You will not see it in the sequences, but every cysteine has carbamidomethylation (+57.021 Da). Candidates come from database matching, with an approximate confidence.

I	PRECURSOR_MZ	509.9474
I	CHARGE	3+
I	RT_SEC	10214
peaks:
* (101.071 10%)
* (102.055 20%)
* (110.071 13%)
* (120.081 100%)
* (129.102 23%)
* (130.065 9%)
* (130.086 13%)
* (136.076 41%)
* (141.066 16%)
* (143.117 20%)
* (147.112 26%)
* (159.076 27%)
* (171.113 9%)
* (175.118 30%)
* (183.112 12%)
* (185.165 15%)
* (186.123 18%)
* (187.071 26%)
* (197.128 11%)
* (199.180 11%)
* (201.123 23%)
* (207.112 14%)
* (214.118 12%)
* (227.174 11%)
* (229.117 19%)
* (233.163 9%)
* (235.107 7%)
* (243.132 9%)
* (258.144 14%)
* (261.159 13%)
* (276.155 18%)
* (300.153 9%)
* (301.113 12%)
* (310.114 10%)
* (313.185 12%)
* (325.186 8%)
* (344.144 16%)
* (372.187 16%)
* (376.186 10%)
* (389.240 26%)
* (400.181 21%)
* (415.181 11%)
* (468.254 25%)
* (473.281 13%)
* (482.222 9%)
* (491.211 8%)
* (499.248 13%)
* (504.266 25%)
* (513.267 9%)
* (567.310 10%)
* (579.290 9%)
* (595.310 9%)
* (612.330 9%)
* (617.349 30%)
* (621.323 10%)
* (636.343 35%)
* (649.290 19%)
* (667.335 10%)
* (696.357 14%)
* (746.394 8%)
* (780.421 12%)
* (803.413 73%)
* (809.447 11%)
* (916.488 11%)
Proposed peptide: GENVVLLGEIDLEK
Match probability: 0.99
Mods: none; Elemental formula: C67H114N16O24; Precursor mass error: +0.8 ppm; Explained intensity: 41%; Bond coverage: 12 of 13; Protein match: U6 snRNA-associated Sm-like protein LSm1 (LSM1, O15116); Location: 68-81; Order not fixed by the main ion series: G1-E2
Matched peaks: 102.06 [imm(E)], 129.10 [y1-H2O], 130.09 [y1-NH3], 147.11 [y1], 159.08 [a2], 187.07 [b2], 258.14 [y2-H2O], 276.16 [y2], 300.15 [internal LGE], 301.11 [b3], 313.19 [internal NVV], 372.19 [a4], 389.24 [y3], 400.18 [b4], 415.18 [internal GEID], 482.22 [b5-NH3], 499.25 [b5], 504.27 [y4], 595.31 [b6-NH3], 612.33 [b6], 617.35 [y5], 746.39 [y6], 803.41 [y7], 916.49 [y8]

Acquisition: The sample was obtained from Homo sapiens. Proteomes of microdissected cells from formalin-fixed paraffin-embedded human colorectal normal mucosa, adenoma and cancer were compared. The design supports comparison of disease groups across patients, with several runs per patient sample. Conditions of this sample: material: colorectal tissue, microdissected cells (FFPE); clinical group: adenoma. For digestion, trypsin was used. Fragmentation was done with HCD.